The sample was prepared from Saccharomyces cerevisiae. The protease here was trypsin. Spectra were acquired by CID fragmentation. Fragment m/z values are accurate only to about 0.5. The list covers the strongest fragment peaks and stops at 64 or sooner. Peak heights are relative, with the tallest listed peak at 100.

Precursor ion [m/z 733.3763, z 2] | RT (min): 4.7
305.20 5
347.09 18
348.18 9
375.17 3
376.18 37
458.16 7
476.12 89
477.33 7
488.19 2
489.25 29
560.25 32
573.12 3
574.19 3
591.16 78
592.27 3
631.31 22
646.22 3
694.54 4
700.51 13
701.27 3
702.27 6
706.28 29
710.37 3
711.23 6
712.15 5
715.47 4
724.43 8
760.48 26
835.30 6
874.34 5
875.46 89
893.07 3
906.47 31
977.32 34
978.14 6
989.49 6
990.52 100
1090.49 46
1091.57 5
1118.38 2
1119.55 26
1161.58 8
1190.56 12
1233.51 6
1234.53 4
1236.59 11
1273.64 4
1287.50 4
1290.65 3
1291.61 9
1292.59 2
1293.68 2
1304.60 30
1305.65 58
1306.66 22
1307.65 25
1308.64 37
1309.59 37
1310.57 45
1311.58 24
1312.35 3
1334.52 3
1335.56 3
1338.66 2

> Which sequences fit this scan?
[+304.2054]-ALAAEDDEATR
Conf.: confident

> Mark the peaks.
y3 = 347.09; y4 = 476.12; y5 = 591.16; y6 = 706.28; y7 = 835.30; y8 = 906.47; y9 = 977.32; y10 = 1090.49; b1 = 376.18; b2 = 489.25; b3 = 560.25; b4 = 631.31; b5 = 760.48; b6 = 875.46; b7 = 990.52; b8 = 1119.55; b9 = 1190.56; b10 = 1291.61; y4-H2O = 458.16; y5-H2O = 573.12; y5-NH3 = 574.19; b10-H2O = 1273.64; precursor-H2O++ = 724.43; y5 isotope = 592.27; y9 isotope = 978.14; b10 isotope = 1292.59

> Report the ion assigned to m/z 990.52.
m/z 990.52 is b7: the first 7 residues (ALAAEDD), charge 1+.

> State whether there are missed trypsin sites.
No missed sites.

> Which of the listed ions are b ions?
b1, b2, b3, b4, b5, b6, b7, b8, b9 and b10.

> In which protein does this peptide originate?
Importin subunit beta-4 (KAP123, P40069), residues 961 to 971.